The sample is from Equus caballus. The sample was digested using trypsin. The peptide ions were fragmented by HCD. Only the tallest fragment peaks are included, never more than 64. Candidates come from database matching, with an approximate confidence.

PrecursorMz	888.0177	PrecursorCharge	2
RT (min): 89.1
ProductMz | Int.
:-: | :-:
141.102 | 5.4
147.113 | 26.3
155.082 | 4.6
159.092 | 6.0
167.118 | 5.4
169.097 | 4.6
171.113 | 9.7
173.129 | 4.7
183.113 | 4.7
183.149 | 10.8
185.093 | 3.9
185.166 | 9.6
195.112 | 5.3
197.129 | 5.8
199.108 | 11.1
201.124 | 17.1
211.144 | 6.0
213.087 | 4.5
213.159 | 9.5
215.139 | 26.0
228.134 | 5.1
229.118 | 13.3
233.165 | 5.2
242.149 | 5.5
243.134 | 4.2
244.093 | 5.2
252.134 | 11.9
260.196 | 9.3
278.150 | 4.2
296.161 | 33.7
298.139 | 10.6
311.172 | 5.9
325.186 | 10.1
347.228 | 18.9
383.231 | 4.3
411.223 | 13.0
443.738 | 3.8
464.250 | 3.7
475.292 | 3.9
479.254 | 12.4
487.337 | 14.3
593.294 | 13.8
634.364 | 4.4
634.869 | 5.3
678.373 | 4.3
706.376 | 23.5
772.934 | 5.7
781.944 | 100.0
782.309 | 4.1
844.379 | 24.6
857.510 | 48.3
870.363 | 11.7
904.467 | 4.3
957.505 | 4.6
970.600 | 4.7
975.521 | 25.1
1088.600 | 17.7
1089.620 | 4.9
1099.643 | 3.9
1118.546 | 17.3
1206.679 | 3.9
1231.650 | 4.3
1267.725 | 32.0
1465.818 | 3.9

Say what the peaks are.
147.113,y1 +K
260.196,y2 +L
347.228,y3 +S
475.292,y4 +Q
857.510,y8
970.600,y9 +I
1099.643,y10 +E
1267.725,y12 +PA
634.364,y12++
1465.818,y14 +PT
781.944,y15++ +P
213.159,b2 +LV
772.934,y15-H2O++
185.166,a2
278.150,internal-PPT-H2O
296.161,internal-PPT
298.139,internal-PAE
383.231,internal-IPTA
411.223,internal-PAEI
464.250,internal-PPTPA
593.294,internal-PPTPAE
634.869,y12++ isotope

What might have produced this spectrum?
LVPPTPAEIPTAIQSLK (0.99)

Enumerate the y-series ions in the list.
y1, y2, y3, y4, y8, y9, y10, y12, y14 and y15.